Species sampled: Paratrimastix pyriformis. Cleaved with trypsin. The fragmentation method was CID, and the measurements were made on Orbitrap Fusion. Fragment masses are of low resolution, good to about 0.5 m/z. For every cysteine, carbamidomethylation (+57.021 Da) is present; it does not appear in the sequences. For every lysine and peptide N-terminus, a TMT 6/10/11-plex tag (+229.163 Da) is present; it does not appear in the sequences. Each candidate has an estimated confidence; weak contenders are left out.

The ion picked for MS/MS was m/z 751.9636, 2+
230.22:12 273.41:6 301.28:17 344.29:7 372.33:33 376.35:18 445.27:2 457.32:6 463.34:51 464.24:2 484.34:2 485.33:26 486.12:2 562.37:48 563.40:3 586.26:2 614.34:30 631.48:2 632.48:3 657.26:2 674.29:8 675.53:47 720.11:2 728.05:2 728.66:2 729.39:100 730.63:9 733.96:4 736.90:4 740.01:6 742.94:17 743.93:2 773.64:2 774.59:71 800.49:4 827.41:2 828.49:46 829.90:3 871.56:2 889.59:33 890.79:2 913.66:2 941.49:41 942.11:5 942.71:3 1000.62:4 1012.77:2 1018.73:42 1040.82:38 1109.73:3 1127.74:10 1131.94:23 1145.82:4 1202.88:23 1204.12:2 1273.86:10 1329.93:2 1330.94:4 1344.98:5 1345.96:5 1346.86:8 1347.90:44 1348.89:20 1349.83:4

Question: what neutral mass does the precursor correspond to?
1501.913 Da; that is (m/z − 1.00728) times 2.

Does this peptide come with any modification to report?
No, none to report.

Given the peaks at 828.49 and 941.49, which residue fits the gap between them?
A residue mass of 113.08, that of leucine or isoleucine (L/I), matches the observed gap of 113.00.

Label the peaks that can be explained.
[(273.41, "a1"), (301.28, "b1"), (344.29, "a2"), (372.33, "b2"), (376.35, "y1"), (457.32, "a3"), (463.34, "y2"), (464.24, "y2+i"), (485.33, "b3"), (562.37, "y3"), (563.40, "y3+i"), (614.34, "b4"), (675.53, "y4"), (729.39, "b5"), (742.94, "precursor-H2O²⁺"), (774.59, "y5"), (800.49, "a6"), (828.49, "b6"), (871.56, "y6-H2O"), (889.59, "y6"), (890.79, "y6+i"), (913.66, "a7"), (941.49, "b7"), (1000.62, "y7-H2O"), (1012.77, "a8"), (1018.73, "y7"), (1040.82, "b8"), (1109.73, "b9-H2O"), (1127.74, "b9"), (1131.94, "y8"), (1202.88, "y9")]

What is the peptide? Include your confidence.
{"AAIEDVIVSK": "99%"}

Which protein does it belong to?
Uncharacterized protein (PAPYR_11591, A0ABQ8U3E5), residues 292 to 301.

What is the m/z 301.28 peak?
Identity of m/z 301.28: b1 - the first residue (A), charge 1+.

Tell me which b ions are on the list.
b1, b2, b3, b4, b5, b6, b7, b8 and b9.

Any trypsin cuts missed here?
None present.